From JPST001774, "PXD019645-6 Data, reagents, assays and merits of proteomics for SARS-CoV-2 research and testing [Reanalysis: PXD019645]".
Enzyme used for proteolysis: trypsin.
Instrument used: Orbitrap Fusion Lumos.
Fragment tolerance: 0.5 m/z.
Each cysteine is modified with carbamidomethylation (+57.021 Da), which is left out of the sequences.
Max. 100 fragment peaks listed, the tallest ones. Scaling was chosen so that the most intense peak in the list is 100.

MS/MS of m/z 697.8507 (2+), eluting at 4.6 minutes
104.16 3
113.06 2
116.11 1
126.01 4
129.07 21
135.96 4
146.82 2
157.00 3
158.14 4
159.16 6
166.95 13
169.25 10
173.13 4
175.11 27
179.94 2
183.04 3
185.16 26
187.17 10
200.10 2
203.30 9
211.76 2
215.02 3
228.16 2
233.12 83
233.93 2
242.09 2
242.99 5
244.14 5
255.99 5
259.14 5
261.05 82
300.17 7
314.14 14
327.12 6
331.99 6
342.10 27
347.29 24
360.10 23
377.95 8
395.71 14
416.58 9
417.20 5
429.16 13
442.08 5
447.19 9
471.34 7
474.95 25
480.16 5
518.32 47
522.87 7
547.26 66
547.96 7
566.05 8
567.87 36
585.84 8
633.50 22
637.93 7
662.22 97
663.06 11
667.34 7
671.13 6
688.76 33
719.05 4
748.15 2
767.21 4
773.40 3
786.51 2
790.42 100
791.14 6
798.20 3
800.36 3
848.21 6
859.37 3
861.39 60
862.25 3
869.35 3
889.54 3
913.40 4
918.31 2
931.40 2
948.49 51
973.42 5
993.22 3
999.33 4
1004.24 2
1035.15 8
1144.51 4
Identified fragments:
175.11 y1
347.29 y3
547.26 y5
662.22 y6
790.42 y7
395.71 y7++
861.39 y8
948.49 y9
474.95 y9++
518.32 y10++
567.87 y11++
633.50 y12++
261.05 b2
360.10 b3
447.19 b4
848.21 b8
157.00 y1-H2O
158.14 y1-NH3
259.14 y2-NH3
773.40 y7-NH3
242.99 b2-H2O
342.10 b3-H2O
233.12 a2
429.16 b4-H2O or y4-NH3
688.76 p-H2O++
104.16 imm(M)
663.06 y6 iso1
862.25 y8 iso1
Ranked matches:
- EMVSSAKDTVATR: confident, 99%
Chemical formula: C56H99N17O22S
Calculated monoisotopic mass: 1393.6871 Da
Precursor error: -0.2 ppm
Intensity explained: 73%
Bond coverage: 10 of 12
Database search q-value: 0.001
Neutral mass: 1393.687 Da
Order taken from the database: T9-V10, A11-T12